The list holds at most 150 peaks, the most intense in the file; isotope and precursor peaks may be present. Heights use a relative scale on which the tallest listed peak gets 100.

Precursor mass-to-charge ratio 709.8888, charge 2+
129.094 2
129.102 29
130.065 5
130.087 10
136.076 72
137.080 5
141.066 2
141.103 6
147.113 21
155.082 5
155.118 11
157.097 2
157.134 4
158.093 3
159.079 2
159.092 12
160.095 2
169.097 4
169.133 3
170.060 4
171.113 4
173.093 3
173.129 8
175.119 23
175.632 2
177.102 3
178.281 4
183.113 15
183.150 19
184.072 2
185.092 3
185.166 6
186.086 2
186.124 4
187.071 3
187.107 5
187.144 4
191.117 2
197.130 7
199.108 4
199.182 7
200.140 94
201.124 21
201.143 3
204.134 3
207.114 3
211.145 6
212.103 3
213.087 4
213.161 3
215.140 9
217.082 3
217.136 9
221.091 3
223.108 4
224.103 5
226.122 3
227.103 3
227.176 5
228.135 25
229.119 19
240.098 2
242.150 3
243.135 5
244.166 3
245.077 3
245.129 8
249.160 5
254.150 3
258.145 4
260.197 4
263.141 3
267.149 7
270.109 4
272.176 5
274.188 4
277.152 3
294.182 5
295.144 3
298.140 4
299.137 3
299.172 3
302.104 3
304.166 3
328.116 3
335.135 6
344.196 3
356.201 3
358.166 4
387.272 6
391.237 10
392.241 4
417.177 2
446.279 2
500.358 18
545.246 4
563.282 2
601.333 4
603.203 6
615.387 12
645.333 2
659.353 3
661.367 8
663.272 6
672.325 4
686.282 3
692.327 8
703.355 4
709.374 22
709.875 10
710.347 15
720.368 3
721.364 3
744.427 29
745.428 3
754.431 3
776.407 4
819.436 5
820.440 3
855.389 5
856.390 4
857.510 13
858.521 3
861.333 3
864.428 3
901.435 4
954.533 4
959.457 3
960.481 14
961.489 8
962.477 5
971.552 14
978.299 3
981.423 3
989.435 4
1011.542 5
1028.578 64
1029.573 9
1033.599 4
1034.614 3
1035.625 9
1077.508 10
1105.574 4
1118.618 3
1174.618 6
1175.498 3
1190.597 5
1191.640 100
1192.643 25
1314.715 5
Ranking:
1) NIYGNIEDILVR | 0.99
Modifications: none
Measured neutral mass: 1417.763 Da
Residues the ladder does not order: N1-I2
Peaks accounted for:
| m/z | ion |
|---|---|
| 136.076 | imm. Y |
| 137.080 | imm. Y isotope |
| 158.093 | y1-NH3 |
| 175.119 | y1 |
| 185.166 | internal-LV-CO |
| 199.182 | internal-IL-CO |
| 200.140 | a2 |
| 201.124 | internal-DI-CO |
| 201.143 | a2 isotope |
| 213.161 | internal-LV |
| 215.140 | internal-IE-CO |
| 217.082 | internal-ED-CO |
| 221.091 | internal-YG |
| 227.176 | internal-IL |
| 228.135 | b2 |
| 229.119 | internal-DI |
| 243.135 | internal-IE |
| 245.077 | internal-ED |
| 274.188 | y2 |
| 335.135 | internal-YGN |
| 387.272 | y3 |
| 500.358 | y4 |
| 615.387 | y5 |
| 744.427 | y6 |
| 745.428 | y6 isotope |
| 857.510 | y7 |
| 954.533 | y8-NH3 |
| 971.552 | y8 |
| 1011.542 | y9-NH3 |
| 1028.578 | y9 |
| 1029.573 | y9 isotope |
| 1174.618 | y10-NH3 |
| 1191.640 | y10 |
| 1192.643 | y10 isotope |

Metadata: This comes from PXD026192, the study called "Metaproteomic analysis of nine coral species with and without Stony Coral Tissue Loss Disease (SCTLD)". Cleavage enzyme: trypsin. Analysis was carried out on Orbitrap Fusion Lumos.